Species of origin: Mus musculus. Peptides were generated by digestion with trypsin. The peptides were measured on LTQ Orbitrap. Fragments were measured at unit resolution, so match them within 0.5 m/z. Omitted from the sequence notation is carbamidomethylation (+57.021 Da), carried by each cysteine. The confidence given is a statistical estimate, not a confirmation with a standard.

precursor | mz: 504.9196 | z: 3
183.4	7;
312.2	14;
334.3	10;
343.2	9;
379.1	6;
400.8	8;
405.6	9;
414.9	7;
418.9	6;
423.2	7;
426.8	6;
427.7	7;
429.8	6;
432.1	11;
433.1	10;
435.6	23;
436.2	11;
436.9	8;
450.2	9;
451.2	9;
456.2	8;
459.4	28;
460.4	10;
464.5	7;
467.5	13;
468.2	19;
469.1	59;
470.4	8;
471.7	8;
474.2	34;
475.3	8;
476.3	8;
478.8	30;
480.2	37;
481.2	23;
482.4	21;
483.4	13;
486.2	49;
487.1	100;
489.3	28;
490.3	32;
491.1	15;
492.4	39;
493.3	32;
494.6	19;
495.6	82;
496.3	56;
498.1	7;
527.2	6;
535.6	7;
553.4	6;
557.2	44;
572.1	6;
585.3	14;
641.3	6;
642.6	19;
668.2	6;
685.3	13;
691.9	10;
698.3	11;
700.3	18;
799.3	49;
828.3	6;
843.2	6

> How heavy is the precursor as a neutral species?
In daltons, 1511.737, from (m/z − 1.00728) × 3.

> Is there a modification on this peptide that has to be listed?
Yes: a heavy SILAC label on R12.

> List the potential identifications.
LDYHISVQNMMR[Label:13C(6)] 0.98

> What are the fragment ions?
312.2 → y2+
557.2 → y4+
685.3 → y5+
343.2 → y5++
436.2 → y7++
700.3 → y11++
467.5 → y11+++
828.3 → b7+
414.9 → b7++
478.8 → b8++